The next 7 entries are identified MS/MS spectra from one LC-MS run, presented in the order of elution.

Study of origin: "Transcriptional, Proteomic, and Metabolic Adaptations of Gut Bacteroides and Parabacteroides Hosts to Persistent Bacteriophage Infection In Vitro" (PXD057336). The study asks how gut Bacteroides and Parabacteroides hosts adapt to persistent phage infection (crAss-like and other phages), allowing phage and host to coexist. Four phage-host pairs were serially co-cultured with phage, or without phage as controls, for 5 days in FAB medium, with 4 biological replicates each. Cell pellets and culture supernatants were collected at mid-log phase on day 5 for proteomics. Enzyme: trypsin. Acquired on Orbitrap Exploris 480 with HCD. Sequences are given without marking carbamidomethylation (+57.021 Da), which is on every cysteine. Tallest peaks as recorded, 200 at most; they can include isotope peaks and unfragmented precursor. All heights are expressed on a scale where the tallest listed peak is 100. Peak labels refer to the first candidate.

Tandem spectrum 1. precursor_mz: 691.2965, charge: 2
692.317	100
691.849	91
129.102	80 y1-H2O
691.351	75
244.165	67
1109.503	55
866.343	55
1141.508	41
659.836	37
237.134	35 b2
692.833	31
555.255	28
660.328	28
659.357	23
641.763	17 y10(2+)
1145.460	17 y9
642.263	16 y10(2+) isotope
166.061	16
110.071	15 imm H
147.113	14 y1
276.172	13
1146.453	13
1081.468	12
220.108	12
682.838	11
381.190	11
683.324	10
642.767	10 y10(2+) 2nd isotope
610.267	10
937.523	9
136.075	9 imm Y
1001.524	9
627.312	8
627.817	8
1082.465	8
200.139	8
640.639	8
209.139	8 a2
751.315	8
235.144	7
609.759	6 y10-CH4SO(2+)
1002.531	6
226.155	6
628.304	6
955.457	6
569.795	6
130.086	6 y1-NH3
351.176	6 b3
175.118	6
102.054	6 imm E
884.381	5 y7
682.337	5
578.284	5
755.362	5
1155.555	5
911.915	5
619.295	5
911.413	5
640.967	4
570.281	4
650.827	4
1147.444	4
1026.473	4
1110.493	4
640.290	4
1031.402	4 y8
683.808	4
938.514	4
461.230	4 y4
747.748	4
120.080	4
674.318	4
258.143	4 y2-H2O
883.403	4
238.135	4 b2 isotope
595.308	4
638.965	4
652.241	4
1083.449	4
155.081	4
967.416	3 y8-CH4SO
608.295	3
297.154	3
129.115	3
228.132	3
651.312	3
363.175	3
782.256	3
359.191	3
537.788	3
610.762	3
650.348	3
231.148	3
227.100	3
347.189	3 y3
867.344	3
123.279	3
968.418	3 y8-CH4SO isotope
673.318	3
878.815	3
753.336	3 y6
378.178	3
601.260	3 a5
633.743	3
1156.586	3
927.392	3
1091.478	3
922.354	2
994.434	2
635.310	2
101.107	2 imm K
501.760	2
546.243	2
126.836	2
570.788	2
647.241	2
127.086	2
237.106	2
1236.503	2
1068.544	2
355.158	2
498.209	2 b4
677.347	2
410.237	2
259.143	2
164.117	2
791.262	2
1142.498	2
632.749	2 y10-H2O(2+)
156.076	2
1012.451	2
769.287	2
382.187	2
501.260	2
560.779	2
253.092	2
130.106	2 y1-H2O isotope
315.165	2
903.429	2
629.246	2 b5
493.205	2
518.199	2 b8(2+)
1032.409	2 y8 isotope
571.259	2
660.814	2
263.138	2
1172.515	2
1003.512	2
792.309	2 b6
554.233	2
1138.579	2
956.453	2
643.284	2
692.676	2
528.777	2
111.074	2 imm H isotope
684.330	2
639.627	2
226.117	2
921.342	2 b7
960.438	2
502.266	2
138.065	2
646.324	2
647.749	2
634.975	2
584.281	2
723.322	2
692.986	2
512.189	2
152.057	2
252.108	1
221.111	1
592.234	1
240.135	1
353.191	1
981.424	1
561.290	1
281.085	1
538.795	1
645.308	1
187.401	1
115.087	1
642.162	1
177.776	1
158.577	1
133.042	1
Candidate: VHNM(ox)MYENAEK, 95%; else VHNMM(ox)YENAEK, 5%
Elemental formula: C57H88N16O20S2; Monoisotopic mass: 1380.5802 Da; Precursor mass error: -1.3 ppm; Measured neutral mass: 1380.578 Da

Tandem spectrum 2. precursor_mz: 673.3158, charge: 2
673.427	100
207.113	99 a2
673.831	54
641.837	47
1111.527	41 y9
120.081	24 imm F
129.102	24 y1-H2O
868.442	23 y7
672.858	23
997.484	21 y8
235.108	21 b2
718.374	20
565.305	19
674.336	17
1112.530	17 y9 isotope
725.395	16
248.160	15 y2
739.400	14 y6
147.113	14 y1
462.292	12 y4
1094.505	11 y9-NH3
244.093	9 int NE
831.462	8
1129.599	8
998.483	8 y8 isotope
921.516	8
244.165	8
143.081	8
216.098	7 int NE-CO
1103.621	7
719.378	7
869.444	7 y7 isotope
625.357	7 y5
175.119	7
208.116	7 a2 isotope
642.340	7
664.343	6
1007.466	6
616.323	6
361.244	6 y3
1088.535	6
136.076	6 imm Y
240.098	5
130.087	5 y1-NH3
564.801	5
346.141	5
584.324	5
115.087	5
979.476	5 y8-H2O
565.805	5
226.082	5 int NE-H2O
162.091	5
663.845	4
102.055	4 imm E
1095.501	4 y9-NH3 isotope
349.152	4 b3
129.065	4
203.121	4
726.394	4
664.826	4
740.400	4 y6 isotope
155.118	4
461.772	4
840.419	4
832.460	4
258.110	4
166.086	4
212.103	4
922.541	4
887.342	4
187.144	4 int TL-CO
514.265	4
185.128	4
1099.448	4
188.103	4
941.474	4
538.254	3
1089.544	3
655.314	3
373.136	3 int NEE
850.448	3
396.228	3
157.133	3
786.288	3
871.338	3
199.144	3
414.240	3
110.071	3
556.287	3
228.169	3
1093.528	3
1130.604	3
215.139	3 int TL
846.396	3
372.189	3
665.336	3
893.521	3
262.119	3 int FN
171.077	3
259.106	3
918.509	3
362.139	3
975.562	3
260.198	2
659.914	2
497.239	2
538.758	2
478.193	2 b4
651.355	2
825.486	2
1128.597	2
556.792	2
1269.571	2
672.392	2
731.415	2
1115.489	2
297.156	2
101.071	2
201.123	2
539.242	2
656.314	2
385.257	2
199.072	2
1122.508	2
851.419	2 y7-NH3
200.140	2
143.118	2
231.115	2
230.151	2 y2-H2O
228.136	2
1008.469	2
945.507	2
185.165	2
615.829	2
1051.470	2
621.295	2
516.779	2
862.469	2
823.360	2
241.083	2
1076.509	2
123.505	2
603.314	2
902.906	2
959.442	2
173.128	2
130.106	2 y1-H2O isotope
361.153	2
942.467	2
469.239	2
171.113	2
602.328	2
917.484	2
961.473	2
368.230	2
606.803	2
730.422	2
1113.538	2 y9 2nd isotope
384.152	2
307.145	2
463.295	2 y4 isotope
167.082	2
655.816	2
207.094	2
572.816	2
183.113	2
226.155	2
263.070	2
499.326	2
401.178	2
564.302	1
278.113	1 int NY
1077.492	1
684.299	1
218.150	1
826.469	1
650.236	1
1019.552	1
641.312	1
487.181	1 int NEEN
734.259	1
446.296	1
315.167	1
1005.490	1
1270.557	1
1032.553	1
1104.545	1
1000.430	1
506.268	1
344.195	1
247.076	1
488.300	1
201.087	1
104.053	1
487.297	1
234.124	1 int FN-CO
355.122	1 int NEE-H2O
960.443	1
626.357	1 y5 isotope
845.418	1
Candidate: SFNEENYTLTK, 99%
Elemental formula: C59H88N14O22; Monoisotopic mass: 1344.6198 Da; Precursor mass error: -2.0 ppm; Measured neutral mass: 1344.617 Da
Likely also present: EQFTDPNEPIR (2+), giving 175.119 y1 | 258.110 b2 | 385.257 y3 | 725.395 y6 | 840.419 y7 | 941.474 y8 | 1088.535 y9

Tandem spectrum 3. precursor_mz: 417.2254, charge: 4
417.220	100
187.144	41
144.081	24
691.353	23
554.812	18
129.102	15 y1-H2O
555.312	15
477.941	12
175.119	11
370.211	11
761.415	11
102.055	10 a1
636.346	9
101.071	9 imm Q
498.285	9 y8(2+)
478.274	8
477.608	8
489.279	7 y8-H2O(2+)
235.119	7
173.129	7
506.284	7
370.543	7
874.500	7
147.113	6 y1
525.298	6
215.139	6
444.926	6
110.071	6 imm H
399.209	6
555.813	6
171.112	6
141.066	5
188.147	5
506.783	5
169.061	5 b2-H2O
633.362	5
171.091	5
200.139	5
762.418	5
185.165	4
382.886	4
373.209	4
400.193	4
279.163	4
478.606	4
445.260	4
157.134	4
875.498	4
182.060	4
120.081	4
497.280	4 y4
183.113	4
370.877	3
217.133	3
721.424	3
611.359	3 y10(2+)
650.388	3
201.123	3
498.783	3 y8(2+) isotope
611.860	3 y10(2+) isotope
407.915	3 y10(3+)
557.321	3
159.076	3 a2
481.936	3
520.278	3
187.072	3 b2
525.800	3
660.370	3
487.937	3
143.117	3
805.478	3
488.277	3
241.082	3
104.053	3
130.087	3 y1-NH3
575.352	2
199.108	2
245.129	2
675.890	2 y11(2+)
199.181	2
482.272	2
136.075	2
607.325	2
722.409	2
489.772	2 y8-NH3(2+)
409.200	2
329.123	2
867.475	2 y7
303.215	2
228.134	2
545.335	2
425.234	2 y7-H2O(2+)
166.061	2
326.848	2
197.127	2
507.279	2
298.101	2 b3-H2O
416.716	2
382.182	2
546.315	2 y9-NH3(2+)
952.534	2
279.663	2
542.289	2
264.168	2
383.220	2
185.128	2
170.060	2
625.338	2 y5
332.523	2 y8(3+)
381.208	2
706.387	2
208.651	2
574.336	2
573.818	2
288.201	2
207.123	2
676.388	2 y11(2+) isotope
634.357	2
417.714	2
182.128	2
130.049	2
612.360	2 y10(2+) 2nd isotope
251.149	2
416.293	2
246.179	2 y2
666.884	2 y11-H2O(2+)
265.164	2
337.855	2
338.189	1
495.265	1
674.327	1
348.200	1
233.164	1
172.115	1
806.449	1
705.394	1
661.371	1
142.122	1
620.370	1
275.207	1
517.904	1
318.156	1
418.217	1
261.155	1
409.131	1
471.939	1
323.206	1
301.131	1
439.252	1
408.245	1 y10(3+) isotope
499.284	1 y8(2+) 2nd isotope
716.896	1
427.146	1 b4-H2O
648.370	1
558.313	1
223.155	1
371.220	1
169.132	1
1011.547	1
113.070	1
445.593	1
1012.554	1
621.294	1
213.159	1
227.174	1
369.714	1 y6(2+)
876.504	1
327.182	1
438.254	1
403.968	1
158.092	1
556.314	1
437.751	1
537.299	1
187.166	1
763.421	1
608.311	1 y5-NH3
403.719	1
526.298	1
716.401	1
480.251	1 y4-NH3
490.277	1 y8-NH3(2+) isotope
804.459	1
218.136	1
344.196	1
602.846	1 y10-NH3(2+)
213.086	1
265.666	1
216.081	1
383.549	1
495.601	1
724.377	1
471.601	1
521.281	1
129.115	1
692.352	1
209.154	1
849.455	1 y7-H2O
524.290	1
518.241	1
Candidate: EGEELIKELQNHVK, 99%
Elemental formula: C72H120N20O25; Monoisotopic mass: 1664.8733 Da; Precursor mass error: -0.5 ppm; Measured neutral mass: 1664.872 Da

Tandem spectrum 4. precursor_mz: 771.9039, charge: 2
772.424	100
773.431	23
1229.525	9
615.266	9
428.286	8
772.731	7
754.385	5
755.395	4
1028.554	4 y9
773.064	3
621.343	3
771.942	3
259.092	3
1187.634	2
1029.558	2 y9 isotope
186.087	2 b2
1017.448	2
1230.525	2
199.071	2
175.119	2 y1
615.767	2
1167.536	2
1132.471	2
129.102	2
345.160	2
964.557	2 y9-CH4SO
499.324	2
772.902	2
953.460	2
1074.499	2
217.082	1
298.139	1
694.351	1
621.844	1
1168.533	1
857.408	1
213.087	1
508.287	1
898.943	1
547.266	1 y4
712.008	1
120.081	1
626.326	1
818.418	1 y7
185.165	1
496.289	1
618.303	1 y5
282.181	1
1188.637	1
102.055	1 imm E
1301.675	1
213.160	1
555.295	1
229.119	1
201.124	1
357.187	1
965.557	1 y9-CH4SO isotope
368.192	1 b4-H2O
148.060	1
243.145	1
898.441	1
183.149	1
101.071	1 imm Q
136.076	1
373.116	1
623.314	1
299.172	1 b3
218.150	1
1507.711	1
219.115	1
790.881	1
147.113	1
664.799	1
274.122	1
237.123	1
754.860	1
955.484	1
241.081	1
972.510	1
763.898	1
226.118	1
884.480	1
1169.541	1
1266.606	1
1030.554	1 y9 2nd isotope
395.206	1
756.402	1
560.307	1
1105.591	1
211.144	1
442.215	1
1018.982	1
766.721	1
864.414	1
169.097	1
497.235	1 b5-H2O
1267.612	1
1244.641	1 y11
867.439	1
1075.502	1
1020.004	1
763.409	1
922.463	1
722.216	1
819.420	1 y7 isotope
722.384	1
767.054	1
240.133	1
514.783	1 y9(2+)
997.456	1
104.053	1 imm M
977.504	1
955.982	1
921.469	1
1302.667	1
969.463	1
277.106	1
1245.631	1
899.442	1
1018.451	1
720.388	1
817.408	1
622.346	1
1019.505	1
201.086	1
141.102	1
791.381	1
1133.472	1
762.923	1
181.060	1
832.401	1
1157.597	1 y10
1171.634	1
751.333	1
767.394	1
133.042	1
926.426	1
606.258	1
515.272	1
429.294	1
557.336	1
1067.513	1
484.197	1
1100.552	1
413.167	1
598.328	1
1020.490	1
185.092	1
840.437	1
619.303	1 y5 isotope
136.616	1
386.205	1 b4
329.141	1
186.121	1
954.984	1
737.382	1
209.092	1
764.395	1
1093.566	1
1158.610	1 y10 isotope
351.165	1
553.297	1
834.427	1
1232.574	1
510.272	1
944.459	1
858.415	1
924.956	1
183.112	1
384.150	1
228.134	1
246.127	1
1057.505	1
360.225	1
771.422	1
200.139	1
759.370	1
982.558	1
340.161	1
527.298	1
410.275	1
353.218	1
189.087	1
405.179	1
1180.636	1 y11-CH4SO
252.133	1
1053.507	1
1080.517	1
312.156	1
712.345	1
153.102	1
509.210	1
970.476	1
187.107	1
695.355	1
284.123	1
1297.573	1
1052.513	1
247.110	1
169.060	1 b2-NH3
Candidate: ANLSEPISLAPM(ox)QR, 90%
Elemental formula: C65H111N19O22S; Monoisotopic mass: 1541.7872 Da; Precursor mass error: +3.9 ppm; Taxon: Bacteroides intestinalis; Measured neutral mass: 1541.793 Da
Likely also present: ESVPDCYADLGYR (2+), giving 217.082 b2 | 395.206 y3 | 508.287 y4 | 623.314 y5 | 694.351 y6 | 1017.448 y8 | 1132.471 y9 | 1229.525 y10

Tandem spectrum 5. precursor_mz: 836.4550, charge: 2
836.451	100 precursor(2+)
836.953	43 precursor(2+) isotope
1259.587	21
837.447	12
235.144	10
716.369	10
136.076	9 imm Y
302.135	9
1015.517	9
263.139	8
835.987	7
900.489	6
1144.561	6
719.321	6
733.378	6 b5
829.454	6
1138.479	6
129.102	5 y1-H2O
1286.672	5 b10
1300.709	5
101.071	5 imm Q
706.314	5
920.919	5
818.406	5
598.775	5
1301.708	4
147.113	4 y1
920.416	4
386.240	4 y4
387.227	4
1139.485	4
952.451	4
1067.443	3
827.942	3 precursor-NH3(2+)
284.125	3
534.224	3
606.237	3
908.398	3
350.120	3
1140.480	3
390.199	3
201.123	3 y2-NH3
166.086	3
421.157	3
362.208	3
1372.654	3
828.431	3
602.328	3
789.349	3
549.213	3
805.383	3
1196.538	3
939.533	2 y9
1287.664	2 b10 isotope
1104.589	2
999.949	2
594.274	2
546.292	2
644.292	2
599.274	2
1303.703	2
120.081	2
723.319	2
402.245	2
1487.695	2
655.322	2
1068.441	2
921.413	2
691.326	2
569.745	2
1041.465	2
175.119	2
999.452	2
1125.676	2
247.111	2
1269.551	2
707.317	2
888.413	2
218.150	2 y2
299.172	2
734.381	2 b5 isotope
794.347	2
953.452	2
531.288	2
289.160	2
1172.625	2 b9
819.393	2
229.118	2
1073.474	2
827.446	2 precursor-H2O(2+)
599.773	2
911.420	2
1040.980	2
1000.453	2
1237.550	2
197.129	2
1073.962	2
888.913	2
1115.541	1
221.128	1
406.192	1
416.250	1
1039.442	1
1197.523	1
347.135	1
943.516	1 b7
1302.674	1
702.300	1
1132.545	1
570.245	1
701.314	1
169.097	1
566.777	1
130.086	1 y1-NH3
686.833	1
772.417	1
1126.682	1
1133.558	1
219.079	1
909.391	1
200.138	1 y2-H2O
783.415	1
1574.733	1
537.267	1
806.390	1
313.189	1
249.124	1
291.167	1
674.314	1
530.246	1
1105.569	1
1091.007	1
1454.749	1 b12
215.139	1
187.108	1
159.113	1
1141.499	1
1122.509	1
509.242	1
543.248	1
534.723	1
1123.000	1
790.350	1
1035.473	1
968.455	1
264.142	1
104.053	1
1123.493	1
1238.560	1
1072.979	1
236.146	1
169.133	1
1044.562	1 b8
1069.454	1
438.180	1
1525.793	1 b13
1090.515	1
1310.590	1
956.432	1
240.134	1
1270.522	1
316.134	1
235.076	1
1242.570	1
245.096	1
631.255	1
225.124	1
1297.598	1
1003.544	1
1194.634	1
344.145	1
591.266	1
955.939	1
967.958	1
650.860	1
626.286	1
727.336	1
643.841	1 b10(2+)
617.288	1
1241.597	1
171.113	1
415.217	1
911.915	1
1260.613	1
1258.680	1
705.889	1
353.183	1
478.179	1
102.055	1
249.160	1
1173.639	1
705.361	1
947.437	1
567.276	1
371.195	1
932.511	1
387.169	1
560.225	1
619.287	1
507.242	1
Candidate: RNWLYPLTQNPAAK, 90%
Elemental formula: C77H118N22O20; Monoisotopic mass: 1670.8893 Da; Precursor mass error: +3.7 ppm; Measured neutral mass: 1670.895 Da
Likely also present: VSDIDEDAINAEINR (2+), giving 175.119 y1 | 187.108 b2 | 289.160 y2 | 302.135 b3 | 402.245 y3 | 415.217 b4 | 530.246 b5 | 531.288 y4 | 602.328 y5 | 716.369 y6 | 829.454 y7 | 900.489 y8 | 1015.517 y9 | 1144.561 y10 | 1259.587 y11 | 1487.695 y13 | 1574.733 y14

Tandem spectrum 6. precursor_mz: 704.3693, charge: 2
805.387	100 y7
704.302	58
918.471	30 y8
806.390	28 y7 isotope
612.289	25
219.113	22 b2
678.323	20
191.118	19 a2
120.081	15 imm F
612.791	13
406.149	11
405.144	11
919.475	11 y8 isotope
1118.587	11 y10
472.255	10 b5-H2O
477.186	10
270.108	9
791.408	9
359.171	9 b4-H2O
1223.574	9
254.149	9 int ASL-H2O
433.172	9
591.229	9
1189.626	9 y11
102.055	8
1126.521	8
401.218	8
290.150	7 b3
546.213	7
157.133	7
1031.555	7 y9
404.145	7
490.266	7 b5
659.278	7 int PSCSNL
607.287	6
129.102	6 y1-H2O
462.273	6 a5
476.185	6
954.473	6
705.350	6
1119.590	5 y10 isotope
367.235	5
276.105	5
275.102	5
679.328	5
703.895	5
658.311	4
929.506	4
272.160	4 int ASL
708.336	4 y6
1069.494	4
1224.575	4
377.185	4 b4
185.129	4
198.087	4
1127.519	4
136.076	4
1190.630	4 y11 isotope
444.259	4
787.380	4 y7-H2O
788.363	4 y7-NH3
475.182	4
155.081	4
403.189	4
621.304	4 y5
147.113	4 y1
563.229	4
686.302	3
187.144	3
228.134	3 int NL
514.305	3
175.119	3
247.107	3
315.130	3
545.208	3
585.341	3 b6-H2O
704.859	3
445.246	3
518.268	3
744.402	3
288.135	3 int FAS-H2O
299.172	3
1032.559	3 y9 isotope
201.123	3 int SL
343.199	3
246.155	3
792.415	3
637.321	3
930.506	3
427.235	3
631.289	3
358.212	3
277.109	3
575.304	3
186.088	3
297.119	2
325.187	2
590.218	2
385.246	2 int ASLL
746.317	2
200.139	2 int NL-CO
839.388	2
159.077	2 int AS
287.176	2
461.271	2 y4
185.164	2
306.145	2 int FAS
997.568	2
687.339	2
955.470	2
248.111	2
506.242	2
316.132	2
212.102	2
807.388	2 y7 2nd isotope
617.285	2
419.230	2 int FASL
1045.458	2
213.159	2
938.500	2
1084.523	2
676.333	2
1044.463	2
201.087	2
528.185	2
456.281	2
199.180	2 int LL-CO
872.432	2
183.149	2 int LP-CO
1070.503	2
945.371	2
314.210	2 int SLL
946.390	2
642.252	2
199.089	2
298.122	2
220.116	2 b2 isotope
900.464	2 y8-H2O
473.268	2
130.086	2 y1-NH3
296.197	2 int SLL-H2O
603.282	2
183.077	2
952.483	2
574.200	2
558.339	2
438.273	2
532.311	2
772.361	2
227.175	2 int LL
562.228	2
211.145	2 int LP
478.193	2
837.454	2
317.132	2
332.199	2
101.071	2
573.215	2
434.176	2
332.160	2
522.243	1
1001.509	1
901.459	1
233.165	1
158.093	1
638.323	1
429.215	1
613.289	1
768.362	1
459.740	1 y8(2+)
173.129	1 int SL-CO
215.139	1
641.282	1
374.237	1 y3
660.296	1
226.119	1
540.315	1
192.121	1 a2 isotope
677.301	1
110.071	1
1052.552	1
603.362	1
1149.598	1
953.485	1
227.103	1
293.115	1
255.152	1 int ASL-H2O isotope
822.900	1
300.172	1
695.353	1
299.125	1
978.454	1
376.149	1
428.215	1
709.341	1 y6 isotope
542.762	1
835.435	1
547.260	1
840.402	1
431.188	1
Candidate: AFASLLPSCSNLK, 99%
Elemental formula: C62H102N16O19S; Monoisotopic mass: 1406.7228 Da; Precursor mass error: +0.9 ppm; Measured neutral mass: 1406.724 Da
Likely also present: ALPGDYIATMEAR (2+), giving 175.119 y1 | 185.129 b2 | 246.155 y2 | 506.242 y4 | 607.287 y5 | 678.323 y6 | 791.408 y7 | 954.473 y8 | 1069.494 y9 | 1126.521 y10 | 1223.574 y11

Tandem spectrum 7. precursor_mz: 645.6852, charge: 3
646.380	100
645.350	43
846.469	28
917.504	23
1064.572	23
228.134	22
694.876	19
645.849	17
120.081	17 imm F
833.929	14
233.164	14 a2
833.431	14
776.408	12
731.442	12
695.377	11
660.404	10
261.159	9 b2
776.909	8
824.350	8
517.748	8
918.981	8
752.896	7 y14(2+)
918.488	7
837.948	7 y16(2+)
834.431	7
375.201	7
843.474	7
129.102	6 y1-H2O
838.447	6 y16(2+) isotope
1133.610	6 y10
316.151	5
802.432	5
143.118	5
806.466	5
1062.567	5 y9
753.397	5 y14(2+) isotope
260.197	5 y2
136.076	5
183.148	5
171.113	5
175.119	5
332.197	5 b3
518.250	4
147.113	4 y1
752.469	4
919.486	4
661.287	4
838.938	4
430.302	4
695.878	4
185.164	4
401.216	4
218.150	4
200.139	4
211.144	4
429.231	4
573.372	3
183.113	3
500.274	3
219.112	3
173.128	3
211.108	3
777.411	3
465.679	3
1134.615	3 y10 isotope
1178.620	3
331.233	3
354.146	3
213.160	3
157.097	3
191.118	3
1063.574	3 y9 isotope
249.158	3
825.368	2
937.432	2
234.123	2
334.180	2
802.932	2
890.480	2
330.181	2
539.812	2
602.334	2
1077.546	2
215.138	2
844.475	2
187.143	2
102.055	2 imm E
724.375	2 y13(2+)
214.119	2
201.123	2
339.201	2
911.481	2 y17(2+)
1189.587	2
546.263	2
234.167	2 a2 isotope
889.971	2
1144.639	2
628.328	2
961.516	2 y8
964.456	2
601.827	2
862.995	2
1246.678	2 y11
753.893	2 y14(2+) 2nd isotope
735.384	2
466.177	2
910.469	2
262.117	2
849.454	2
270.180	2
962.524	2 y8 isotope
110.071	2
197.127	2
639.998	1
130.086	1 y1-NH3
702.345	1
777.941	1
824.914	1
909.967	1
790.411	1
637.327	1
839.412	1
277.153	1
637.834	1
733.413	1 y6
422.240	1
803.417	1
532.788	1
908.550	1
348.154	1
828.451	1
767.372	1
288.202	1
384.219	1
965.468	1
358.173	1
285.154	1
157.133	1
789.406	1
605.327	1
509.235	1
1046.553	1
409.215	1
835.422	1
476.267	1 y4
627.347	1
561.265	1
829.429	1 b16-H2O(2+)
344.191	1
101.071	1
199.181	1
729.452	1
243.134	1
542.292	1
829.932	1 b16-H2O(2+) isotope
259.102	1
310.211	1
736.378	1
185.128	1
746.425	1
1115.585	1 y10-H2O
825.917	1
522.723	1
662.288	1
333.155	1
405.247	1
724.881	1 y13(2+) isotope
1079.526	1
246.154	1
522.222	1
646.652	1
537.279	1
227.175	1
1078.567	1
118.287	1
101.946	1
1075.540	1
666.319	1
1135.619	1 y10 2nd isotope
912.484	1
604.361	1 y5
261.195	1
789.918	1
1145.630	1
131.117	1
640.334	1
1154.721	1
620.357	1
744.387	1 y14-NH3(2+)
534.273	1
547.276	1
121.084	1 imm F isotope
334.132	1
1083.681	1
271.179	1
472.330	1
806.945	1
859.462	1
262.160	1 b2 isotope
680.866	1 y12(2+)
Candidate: LFAVGSNLATDLEKTDLK, 99%
Elemental formula: C86H143N21O29; Monoisotopic mass: 1934.0361 Da; Precursor mass error: -1.2 ppm; Measured neutral mass: 1934.034 Da
Likely also present: LNFADASTALLR (2+), giving 175.119 y1 | 228.134 b2 | 288.202 y2 | 375.201 b3 | 561.265 b5 | 573.372 y5 | 660.404 y6 | 731.442 y7 | 846.469 y8 | 917.504 y9 | 1064.572 y10 | 1178.620 y11